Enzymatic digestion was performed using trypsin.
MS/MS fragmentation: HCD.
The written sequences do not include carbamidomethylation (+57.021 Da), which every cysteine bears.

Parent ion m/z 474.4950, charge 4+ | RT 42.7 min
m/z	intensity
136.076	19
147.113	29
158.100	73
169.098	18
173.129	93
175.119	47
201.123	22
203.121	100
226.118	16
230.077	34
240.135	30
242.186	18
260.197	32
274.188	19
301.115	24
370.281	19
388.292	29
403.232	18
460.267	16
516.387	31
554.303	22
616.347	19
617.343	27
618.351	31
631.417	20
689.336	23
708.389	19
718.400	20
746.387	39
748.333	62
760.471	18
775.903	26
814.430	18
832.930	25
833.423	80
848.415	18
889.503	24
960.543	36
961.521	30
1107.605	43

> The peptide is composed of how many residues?
It contains 16 residues.

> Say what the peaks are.
  147.113 y1
  260.197 y2
  388.292 y3
  516.387 y4
  631.417 y5
  760.471 y6
  889.503 y7
  960.543 y8
  1107.605 y9
  554.303 y9^2+
  618.351 y10^2+
  718.400 y12^2+
  775.903 y13^2+
  832.930 y14^2+
  242.186 y2-18
  370.281 y3-18
  203.121 a2
  301.115 internal-NDA

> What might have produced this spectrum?
- MVNDAEKFAEEDKKLK: 0.99